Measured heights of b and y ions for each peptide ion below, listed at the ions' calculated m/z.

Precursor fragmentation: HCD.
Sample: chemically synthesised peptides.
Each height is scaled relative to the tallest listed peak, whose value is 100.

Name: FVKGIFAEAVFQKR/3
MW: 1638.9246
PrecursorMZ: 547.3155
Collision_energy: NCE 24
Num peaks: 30
175.119 9 y1
247.144 35 b2
289.674 24 y4²⁺
303.214 7 y2
339.208 22 y5²⁺
346.710 1 b6²⁺
374.727 42 y6²⁺
375.239 14 b3
382.229 6 b7²⁺
431.272 15 y3
439.248 13 y7²⁺
446.750 26 b8²⁺
474.767 9 y8²⁺
482.269 24 b9²⁺
531.803 5 b10²⁺
545.345 5 b5
548.301 15 y9²⁺
578.341 45 y4
604.843 5 y10²⁺
633.354 52 y11²⁺
677.409 15 y5
692.413 4 b6
697.401 100 y12²⁺
746.935 7 y13²⁺
748.446 9 y6
763.450 6 b7
877.489 5 y7
892.493 8 b8
963.530 12 b9
1062.598 4 b10

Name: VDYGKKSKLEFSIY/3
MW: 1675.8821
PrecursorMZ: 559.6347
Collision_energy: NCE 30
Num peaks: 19
182.081 100 y1
215.103 11 b2
295.165 5 y2
378.166 2 b3
435.187 2 b4
510.298 1 b9²⁺
563.282 2 b5
574.819 5 b10²⁺
648.353 9 b11²⁺
691.377 2 b6
691.869 61 b12²⁺
731.901 4 y12²⁺
748.411 52 b13²⁺
778.409 1 b7
789.414 4 y13²⁺
906.504 2 b8
1019.588 2 b9
1148.631 1 b10
1295.699 1 b11

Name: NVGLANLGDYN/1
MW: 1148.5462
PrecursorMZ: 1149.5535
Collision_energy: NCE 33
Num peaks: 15
133.061 8 y1
214.119 100 b2
271.140 94 b3
296.124 40 y2
384.224 36 b4
411.151 4 y3
455.261 30 b5
468.173 8 y4
569.304 16 b6
581.257 19 y5
682.388 17 b7
695.299 6 y6
766.337 2 y7
854.437 1 b9
936.442 1 y9

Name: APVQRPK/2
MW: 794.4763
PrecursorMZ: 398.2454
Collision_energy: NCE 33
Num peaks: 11
147.113 7 y1
169.097 18 b2
244.166 7 y2
268.166 1 b3
314.200 4 y5²⁺
325.193 3 b6²⁺
362.727 80 y6²⁺
528.325 90 y4
552.325 2 b5
627.394 100 y5
724.446 22 y6

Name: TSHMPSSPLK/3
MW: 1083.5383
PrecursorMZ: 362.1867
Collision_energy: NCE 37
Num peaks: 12
147.113 77 y1
179.128 14 y3²⁺
189.087 2 b2
229.097 3 b4²⁺
260.197 44 y2
326.146 100 b3
357.250 58 y3
444.282 19 y4
457.186 20 b4
531.314 8 y5
628.366 16 y6
759.407 3 y7

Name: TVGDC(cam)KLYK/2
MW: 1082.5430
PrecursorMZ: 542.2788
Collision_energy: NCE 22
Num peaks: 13
147.113 10 y1
201.123 46 b2
258.145 3 b3
310.176 6 y2
373.172 4 b4
423.260 2 y3
442.221 43 y7²⁺
491.755 12 y8²⁺
711.386 6 y5
774.381 4 b7
826.413 3 y6
883.434 100 y7
937.445 8 b8

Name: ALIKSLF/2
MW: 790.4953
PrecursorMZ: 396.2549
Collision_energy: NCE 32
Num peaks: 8
166.086 84 y1
185.128 53 b2
279.170 11 y2
298.213 4 b3
366.202 8 y3
494.297 100 y4
513.340 17 b5
607.381 73 y5

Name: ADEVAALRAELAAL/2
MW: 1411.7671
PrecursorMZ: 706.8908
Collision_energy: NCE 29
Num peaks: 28
132.102 46 y1
187.071 45 b2
203.139 97 y2
274.176 16 y3
316.114 100 b3
387.260 9 y4
413.725 4 b8²⁺
415.182 42 b4
449.243 5 b9²⁺
486.219 22 b5
513.764 47 b10²⁺
557.257 14 b6
570.306 59 b11²⁺
605.825 29 b12²⁺
641.344 5 b13²⁺
670.341 6 b7
743.441 22 y7
826.442 16 b8
856.525 24 y8
897.479 10 b9
927.562 45 y9
998.599 74 y10
1026.521 65 b10
1097.668 13 y11
1139.605 52 b11
1210.643 72 b12
1226.710 2 y12
1281.680 23 b13

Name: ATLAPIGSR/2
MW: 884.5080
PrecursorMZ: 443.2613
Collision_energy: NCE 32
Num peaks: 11
173.092 12 b2
175.119 4 y1
265.158 37 y5²⁺
286.176 10 b3
300.677 2 y6²⁺
319.172 10 y3
357.213 3 b4
432.257 8 y4
529.309 100 y5
600.346 35 y6
713.430 23 y7

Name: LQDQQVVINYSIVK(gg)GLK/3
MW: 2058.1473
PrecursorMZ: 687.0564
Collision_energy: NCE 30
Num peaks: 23
147.113 24 y1
242.150 40 b2
260.197 8 y2
317.218 27 y3
357.177 13 b3
485.235 10 b4
511.306 8 y8²⁺
559.356 41 y4
568.327 8 y9²⁺
613.294 43 b5
658.425 59 y5
712.362 64 b6
771.509 50 y6
811.431 56 b7
851.996 8 y14²⁺
858.541 100 y7
909.510 6 y15²⁺
924.515 14 b8
1021.604 51 y8
1038.558 14 b9
1135.647 63 y9
1248.731 29 y10
1347.799 14 y11